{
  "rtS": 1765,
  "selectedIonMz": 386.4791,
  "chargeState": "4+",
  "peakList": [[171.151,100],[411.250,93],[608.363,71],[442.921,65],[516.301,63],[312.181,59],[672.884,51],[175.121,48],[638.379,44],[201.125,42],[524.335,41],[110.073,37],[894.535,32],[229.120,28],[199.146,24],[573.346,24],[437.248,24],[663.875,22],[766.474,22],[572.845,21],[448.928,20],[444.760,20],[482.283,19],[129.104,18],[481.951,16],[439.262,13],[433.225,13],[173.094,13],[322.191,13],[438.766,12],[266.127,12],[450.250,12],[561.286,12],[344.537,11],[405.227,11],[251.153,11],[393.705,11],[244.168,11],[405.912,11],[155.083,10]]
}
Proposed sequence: VVEALHQKNIVHR (confident)
Modified residues: none | Share of listed intensity explained: 81% | Bond coverage: 12 of 12 | Residues whose order the peaks leave open: none
Fragment ions: 110.073 [Imm-H], 171.151 [a(2)], 175.121 [y(1)], 199.146 [b(2)], 201.125 [VE-CO internal], 229.120 [VE internal], 251.153 [LH internal], 266.127 [HQ internal], 312.181 [y(2)], 322.191 [ALH internal], 344.537 [y(8)^3], 405.912 [y(10)^3], 411.250 [y(3)], 439.262 [y(7)-NH3^2], 448.928 [y(11)^3], 450.250 [ALHQ internal], 481.951 [y(12)^3], 482.283 [y(12)^3 isotope], 516.301 [y(8)^2], 524.335 [y(4)], 572.845 [y(9)^2], 573.346 [y(9)^2 isotope], 608.363 [y(10)^2], 638.379 [y(5)], 663.875 [y(11)-H2O^2], 672.884 [y(11)^2], 766.474 [y(6)], 894.535 [y(7)]

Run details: The sample derives from Homo sapiens. Enzyme used for proteolysis: trypsin. Acquired with HCD fragmentation.